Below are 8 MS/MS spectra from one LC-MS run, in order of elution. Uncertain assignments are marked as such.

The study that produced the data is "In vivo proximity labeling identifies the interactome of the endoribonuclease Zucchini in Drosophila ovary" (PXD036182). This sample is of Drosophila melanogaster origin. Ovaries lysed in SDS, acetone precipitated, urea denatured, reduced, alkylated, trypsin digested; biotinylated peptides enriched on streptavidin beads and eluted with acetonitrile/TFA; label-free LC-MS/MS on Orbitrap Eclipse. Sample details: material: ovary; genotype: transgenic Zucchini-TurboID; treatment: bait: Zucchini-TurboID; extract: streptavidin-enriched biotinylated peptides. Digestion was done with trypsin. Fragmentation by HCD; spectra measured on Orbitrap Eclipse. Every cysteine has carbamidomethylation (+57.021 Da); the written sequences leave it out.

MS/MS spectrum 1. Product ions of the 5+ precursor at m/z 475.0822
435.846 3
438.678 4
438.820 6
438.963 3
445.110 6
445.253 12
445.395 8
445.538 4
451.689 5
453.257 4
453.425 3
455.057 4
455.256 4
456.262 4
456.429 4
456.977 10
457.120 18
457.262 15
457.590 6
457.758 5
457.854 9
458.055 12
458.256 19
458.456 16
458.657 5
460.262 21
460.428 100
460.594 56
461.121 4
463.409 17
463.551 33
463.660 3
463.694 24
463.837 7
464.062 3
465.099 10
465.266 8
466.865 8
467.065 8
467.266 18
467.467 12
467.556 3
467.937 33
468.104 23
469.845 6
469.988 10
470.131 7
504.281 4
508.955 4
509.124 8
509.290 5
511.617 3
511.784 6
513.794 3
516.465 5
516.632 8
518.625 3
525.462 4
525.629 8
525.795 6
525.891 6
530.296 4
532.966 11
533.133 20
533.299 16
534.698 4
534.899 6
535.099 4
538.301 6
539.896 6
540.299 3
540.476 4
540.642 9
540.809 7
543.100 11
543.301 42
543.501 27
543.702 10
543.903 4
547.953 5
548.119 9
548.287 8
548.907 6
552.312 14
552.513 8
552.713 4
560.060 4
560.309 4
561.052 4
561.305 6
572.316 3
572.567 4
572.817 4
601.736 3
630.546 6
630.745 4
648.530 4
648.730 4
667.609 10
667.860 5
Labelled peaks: no ion series assigned
Sequence: no peptide assigned

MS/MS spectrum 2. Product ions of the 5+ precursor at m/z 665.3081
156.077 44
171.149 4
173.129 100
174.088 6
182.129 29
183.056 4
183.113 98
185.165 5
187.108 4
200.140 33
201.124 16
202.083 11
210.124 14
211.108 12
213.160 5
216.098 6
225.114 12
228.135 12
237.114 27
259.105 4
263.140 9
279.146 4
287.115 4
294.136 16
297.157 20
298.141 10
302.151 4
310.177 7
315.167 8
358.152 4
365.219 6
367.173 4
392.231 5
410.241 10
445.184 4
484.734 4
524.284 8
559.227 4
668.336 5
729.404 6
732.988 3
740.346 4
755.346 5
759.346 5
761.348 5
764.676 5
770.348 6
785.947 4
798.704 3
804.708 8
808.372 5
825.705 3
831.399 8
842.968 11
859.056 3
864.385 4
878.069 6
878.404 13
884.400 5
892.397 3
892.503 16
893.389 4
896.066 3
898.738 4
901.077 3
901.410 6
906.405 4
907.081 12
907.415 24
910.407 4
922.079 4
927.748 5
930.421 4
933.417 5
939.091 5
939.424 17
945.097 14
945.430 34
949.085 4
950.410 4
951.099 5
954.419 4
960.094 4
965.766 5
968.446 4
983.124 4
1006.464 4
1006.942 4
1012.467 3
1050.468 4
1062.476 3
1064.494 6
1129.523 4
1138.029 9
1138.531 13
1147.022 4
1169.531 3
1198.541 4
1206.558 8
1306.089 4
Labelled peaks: no ion series assigned
Sequence: no reliable match

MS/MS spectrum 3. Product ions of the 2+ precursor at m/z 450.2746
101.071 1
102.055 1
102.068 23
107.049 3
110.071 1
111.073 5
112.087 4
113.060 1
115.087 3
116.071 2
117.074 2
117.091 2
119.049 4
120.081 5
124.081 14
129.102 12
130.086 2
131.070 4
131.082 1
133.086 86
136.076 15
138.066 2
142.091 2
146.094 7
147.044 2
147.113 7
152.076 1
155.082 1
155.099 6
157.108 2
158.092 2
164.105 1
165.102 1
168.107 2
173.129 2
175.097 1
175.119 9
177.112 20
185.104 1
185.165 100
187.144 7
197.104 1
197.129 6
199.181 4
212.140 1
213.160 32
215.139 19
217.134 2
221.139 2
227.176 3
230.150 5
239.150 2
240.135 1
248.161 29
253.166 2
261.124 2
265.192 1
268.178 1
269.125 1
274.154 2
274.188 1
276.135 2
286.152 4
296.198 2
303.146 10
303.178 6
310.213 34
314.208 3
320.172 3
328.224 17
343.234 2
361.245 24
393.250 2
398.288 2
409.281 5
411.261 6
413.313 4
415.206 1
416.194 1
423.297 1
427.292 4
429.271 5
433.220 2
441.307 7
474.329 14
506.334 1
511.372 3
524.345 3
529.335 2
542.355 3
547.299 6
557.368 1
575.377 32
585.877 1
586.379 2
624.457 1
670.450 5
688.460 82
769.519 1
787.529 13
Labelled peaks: no ion series assigned
Sequence: unknown

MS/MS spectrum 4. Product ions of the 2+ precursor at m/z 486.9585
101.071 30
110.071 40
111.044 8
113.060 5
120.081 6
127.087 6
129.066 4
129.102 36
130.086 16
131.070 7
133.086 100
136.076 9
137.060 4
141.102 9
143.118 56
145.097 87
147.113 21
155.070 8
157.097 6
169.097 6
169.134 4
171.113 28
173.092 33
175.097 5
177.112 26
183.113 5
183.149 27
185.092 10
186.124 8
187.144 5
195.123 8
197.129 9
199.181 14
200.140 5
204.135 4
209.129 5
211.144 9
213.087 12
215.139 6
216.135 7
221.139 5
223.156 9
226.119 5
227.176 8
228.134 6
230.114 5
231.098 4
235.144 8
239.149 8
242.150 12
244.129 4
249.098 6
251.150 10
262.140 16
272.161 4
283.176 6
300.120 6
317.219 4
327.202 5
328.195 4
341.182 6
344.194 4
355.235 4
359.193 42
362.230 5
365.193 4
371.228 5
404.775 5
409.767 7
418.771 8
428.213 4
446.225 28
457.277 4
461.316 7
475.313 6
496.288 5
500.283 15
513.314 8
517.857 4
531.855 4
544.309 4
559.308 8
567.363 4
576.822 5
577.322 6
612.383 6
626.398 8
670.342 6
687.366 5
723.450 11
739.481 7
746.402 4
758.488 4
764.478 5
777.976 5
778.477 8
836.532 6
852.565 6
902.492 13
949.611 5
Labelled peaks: no ion series assigned
Sequence: none found

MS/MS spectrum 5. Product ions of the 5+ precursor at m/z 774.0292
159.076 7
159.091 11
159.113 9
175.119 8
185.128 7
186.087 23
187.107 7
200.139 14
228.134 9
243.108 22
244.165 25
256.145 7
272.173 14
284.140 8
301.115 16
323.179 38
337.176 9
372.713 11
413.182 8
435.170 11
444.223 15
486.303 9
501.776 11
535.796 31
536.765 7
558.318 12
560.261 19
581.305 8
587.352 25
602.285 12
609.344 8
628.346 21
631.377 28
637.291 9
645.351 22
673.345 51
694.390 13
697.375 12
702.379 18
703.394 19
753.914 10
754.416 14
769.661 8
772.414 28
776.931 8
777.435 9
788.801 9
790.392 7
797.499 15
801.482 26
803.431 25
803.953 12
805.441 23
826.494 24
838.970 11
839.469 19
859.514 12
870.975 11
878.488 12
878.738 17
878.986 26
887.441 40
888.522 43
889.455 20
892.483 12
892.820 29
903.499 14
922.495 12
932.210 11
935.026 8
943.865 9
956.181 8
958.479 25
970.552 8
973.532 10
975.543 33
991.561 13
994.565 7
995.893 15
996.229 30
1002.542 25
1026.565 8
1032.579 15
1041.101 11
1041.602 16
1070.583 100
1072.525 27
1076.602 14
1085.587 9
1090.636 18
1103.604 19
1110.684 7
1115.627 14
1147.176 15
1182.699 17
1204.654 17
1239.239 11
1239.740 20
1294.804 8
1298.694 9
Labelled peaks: no ion series assigned
Sequence: not identified

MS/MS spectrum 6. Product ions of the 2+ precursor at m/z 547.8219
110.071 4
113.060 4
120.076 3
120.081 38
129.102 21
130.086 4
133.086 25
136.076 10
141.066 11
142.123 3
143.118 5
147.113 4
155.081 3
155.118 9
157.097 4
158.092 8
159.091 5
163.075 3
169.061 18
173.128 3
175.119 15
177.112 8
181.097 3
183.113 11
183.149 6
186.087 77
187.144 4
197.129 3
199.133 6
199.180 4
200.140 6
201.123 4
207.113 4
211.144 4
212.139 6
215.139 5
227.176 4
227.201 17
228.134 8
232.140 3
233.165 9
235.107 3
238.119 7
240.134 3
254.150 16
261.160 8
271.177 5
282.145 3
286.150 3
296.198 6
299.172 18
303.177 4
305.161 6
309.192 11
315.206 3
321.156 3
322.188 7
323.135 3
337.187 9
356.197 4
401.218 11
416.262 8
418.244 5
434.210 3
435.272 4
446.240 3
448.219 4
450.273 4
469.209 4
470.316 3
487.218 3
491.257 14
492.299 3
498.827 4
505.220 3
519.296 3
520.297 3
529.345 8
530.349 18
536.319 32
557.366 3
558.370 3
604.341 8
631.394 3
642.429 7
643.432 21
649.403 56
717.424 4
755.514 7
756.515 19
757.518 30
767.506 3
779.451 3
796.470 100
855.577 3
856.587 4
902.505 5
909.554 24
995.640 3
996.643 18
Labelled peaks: no ion series assigned
Sequence: no reliable match

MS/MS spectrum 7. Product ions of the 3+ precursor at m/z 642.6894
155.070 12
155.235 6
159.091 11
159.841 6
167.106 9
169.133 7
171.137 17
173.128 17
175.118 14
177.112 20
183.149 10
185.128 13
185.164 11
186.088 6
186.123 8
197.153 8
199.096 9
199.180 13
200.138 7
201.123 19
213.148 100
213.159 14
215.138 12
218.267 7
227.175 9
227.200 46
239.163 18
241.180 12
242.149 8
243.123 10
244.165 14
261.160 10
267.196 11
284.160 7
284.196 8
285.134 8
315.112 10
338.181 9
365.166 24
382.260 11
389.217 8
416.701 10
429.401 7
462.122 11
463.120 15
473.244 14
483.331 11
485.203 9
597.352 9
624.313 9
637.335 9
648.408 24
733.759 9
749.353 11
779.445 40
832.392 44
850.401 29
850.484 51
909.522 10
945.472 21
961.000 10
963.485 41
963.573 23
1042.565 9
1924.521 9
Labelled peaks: y5 (648.408), y6 (779.445), y7 (850.484), y8 (963.573), b2 (201.123), b3 (338.181), b8 (749.353), b9 (850.401), b10 (963.485), b9-H2O (832.392), b9-H2O²⁺ (416.701), b10-H2O (945.472), b10-H2O²⁺ (473.244), a2 (173.128), int. AGG (186.088), int. LQF (389.217)
Sequence: SLHPEAGGTLLAMLQFLK - 90%
PTMs: none
Calculated mass: 1925.0445 Da
Precursor error: +1.0 ppm
Explained intensity: 36%
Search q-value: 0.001
Order not fixed by the main ion series: S1-L2, P4-G8, L14-K18

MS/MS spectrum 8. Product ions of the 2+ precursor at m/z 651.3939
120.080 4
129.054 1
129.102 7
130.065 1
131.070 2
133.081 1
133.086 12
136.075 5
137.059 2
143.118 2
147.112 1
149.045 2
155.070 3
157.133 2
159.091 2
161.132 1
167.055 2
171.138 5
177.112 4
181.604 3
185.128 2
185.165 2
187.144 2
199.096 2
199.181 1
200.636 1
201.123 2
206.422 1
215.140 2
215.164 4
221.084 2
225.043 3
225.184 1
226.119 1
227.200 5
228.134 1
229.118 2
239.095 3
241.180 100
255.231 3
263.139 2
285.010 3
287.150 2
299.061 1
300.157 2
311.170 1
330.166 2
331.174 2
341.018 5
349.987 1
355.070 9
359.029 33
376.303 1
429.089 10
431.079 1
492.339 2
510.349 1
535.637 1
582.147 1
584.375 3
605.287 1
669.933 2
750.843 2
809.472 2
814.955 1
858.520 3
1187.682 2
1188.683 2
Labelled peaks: no ion series assigned
Sequence: unassigned